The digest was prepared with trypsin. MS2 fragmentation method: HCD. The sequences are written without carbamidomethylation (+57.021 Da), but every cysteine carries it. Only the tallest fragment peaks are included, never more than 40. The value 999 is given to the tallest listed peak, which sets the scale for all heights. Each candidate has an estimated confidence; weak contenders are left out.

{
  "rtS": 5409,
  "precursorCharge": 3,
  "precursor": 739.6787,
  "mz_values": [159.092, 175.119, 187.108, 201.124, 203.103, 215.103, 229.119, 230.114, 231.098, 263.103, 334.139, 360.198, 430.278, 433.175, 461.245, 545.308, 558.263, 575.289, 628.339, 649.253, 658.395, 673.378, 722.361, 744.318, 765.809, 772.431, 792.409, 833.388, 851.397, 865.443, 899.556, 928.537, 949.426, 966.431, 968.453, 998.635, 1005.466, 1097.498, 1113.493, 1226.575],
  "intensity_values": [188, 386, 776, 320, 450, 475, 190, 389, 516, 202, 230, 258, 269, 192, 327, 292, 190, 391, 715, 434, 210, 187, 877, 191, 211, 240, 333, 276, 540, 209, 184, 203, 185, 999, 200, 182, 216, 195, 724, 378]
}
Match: TEMADTITQLFDEFNTNAR
Estimated probability: 99%
Mods: none | Chemical formula: C94H145N25O35S | Precursor mass error: +3.9 ppm | Explained intensity: 57% | Stretches of unproven order: T1-E2, M3-A4, D5-T6, I7-Q9, N17-A18
Ions assigned: y1 175.119; a2 203.103; internal TQ 230.114; b2 231.098; internal FD 263.103; a3 334.139; y3 360.198; b4 433.175; y4 461.245; y5-NH3 558.263; y5 575.289; b6 649.253; y6 722.361; b7-H2O 744.318; y7-H2O 833.388; y7 851.397; y8 966.431; y9 1113.493; y10 1226.575